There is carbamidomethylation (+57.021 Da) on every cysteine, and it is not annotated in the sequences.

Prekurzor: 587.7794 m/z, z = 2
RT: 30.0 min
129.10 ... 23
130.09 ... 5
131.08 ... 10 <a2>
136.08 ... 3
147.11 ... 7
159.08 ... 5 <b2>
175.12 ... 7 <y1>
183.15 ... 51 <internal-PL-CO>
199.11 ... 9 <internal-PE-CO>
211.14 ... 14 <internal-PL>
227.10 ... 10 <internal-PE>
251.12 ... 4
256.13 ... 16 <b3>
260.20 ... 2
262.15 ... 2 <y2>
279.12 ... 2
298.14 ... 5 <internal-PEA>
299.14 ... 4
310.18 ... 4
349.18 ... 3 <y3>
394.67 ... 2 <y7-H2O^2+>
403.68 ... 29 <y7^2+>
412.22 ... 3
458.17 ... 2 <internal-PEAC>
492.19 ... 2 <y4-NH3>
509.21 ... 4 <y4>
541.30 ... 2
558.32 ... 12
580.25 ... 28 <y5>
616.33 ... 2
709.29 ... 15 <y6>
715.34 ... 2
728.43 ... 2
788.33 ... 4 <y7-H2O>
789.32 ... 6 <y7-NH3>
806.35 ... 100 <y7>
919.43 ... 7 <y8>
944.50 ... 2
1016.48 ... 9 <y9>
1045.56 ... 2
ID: SAPLPEACSSR - 99%
Elemental formula: C47H79N15O18S
Calculated mass: 1173.5448 Da
Mass error: -0.5 ppm
Order not fixed by the main ion series: S1-A2

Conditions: Cleaved with trypsin. Instrument of acquisition: Q Exactive.